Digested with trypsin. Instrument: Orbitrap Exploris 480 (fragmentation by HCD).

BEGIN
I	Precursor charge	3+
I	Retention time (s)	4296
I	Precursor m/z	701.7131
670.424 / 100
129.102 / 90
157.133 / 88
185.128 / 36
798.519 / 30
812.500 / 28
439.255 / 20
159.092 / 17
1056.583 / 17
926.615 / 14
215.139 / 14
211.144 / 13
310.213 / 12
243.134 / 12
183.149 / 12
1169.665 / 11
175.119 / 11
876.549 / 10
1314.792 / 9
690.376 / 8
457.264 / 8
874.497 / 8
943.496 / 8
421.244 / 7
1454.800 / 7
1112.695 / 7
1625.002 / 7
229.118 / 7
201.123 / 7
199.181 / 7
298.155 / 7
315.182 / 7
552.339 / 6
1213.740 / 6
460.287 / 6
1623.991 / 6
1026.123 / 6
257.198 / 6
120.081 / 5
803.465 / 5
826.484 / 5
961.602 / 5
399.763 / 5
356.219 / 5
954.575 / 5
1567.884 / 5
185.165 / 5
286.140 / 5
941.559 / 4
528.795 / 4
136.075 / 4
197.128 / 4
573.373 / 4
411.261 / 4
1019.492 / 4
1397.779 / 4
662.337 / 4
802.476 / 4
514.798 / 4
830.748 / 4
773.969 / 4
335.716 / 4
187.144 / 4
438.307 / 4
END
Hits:
1. PAHWGLVEEPLALSSVLER (moderate)
Interpreted peaks: y1 = 175.119; y6 = 690.376; y7 = 803.465; y8 = 874.497; b6 = 662.337; b9 = 1019.492; imm(W) = 159.092